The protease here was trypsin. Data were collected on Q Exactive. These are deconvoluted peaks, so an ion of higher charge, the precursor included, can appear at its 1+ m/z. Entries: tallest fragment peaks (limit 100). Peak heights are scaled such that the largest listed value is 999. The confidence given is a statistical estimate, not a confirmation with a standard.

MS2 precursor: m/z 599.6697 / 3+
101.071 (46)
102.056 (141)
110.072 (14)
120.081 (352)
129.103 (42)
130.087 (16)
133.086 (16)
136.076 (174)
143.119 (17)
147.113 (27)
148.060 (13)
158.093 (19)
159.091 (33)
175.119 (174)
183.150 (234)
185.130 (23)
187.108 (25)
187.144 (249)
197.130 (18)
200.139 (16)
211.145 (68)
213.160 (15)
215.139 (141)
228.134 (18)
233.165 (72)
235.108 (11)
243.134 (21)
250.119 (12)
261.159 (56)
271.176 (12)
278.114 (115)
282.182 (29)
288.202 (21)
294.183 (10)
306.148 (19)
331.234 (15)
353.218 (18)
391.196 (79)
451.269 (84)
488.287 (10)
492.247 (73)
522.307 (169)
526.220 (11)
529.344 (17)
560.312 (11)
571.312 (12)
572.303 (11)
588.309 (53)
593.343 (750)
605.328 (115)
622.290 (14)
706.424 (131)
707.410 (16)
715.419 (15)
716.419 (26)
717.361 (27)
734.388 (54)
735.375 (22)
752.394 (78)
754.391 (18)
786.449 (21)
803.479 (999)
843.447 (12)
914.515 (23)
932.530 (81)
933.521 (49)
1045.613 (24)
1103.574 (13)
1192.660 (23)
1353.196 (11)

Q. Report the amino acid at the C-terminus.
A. Arginine [R].

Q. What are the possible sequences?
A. TLYNIFIEPIAAYIR [99%]

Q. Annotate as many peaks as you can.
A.
* 102.06 = imm(E)
* 120.08 = imm(F)
* 136.08 = imm(Y)
* 158.09 = y1-17
* 175.12 = y1
* 183.15 = int(PI-28)
* 185.13 = int(IA)
* 187.14 = a2
* 197.13 = b2-18
* 200.14 = int(NI-28)
* 211.15 = int(PI)
* 215.14 = b2
* 228.13 = int(NI)
* 233.17 = int(IF-28)
* 235.11 = int(AY)
* 243.13 = int(IE)
* 250.12 = int(YN-28)
* 261.16 = int(IF)
* 271.18 = y2-17
* 278.11 = int(YN)
* 282.18 = int(PIA)
* 288.20 = y2
* 306.15 = int(AAY)
* 353.22 = int(PIAA)
* 391.20 = int(LYN)
* 451.27 = y3
* 488.29 = int(NIFI)
* 492.25 = b4
* 522.31 = y4
* 588.31 = b5-17
* 593.34 = y5
* 605.33 = b5
* 706.42 = y6
* 734.39 = b6-18
* 735.38 = b6-17
* 752.39 = b6
* 786.45 = y7-17
* 803.48 = y7
* 914.52 = y8-18
* 932.53 = y8
* 1045.61 = y9
* 1192.66 = y10